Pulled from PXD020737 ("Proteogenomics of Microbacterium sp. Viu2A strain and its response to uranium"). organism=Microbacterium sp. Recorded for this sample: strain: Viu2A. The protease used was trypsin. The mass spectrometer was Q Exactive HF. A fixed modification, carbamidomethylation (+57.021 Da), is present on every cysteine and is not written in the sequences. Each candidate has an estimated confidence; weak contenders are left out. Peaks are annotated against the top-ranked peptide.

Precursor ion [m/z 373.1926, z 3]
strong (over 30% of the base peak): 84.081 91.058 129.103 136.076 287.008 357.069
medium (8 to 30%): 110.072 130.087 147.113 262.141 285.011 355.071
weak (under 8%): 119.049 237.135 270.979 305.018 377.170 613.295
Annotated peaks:
147.113,y1 +K
262.141,y2 +D
377.170,y3 +D
613.295,y5 +HV
129.103,y1-H2O
130.087,y1-NH3
84.081,Imm-K-NH3
110.072,Imm-H
136.076,Imm-Y
Candidate: YKNVHVDDK (0.99)
Mods: none | Formula: C49H76N14O16 | Calculated mass: 1116.5564 Da | Precursor mass error: -0.4 ppm | Matched intensity: 51% | From protein: Succinate dehydrogenase flavoprotein subunit (sdhA, A0A4Y4B7Z2) | Protein positions: 502-510 | Measured neutral mass: 1116.556 Da